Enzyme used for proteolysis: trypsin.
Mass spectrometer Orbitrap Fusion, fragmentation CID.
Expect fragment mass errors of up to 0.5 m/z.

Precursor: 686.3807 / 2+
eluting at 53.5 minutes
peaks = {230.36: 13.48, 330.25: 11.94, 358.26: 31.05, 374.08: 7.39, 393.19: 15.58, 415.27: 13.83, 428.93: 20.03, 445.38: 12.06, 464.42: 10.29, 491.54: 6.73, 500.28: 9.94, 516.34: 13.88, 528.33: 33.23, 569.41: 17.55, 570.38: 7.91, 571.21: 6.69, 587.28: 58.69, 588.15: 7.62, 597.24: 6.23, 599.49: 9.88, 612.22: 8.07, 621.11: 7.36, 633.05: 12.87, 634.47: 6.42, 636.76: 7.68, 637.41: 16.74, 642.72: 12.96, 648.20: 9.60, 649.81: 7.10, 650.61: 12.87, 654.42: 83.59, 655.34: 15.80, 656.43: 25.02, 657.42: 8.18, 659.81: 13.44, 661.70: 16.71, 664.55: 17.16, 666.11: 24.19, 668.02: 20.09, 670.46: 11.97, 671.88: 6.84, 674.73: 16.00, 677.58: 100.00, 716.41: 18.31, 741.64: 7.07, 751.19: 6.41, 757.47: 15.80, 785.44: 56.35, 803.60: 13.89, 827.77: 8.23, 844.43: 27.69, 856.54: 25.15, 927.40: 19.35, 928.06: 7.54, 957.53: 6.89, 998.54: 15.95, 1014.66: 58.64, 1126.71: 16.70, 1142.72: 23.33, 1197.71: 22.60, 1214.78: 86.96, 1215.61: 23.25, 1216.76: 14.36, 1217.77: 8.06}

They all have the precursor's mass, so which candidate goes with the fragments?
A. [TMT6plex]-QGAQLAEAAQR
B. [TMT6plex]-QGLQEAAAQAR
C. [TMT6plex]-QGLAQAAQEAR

Chosen: B ([TMT6plex]-QGLQEAAAQAR). Matching b and y ions: 9 for A, 18 for B and 9 for C.

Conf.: firm
Labelled peaks: 677.58 = prec-H2O++; 587.28 = y6; 1014.66 = y10; 785.44 = b5; 528.33 = b3; 358.26 = b1; 844.43 = y8; 856.54 = b6; 656.43 = b4; 1197.71 = b10; 927.40 = b7; 716.41 = y7; 1126.71 = b9; 998.54 = b8; 757.47 = a5; 516.34 = y5; 415.27 = b2; 445.38 = y4; 330.25 = a1; 500.28 = a3; 657.42 = b4 13C; 588.15 = y6 13C; 957.53 = y9